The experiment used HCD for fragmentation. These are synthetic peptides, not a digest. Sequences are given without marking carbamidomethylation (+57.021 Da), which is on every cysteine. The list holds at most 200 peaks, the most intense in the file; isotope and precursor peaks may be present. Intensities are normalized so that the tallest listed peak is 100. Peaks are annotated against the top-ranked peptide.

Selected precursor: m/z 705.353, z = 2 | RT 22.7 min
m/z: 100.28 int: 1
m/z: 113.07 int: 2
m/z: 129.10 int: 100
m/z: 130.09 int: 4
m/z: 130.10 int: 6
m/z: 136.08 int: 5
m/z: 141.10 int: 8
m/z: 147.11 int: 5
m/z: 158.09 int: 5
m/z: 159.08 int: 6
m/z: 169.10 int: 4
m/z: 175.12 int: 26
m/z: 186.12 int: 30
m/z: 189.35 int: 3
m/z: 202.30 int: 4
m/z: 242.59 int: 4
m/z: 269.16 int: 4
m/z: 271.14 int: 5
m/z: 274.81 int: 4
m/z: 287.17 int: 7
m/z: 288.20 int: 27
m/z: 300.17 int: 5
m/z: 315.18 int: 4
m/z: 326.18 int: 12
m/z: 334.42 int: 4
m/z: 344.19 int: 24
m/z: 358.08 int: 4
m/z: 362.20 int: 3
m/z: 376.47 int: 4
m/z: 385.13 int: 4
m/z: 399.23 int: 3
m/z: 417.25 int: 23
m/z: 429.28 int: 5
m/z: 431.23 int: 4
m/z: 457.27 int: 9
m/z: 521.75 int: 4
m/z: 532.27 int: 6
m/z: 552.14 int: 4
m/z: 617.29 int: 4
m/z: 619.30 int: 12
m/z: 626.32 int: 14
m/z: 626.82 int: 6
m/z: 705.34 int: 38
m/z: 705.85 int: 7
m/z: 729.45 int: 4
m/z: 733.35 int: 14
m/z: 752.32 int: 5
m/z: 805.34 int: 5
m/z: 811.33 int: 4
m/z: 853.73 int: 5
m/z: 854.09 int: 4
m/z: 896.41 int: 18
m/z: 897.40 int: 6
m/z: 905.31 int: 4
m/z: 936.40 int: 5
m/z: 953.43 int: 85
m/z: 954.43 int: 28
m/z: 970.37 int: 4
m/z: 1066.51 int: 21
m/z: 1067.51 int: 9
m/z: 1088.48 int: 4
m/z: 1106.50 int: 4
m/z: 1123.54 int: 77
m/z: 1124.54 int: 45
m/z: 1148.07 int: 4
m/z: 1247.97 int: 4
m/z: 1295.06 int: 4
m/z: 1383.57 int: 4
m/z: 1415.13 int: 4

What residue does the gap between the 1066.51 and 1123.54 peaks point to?
Observed difference: 57.03. Matching residue: glycine (G). Residue mass: 57.02.

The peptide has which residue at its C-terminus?
Residue: arginine (R).

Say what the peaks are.
y1 +R 175.12
y2 +I 288.20
y3 +E 417.25
y4 +D 532.27
y5 +S 619.30
y6 +N 733.35
y7 +Y 896.41
y8 +G 953.43
y9 +L 1066.51
y10 +G 1123.54
y11 2+ +K 626.32
b2 +TG 159.08
b3 +K 287.17
b4 +G 344.19
b5 +L 457.27
y1-NH3 158.09
y8-NH3 936.40
b3-H2O 269.16
b4-H2O 326.18
a5 429.28
int GK 186.12
imm(Y) 136.08
y11 2+ iso1 626.82
y8 iso1 954.43
y9 iso1 1067.51
y10 iso1 1124.54

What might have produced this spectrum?
TGKGLGYNSDEIR
Reliability: secure, 99%

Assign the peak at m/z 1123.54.
The peak at m/z 1123.54 is y10: the last 10 residues (GLGYNSDEIR), charge 1+.

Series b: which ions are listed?
b2, b3, b4 and b5.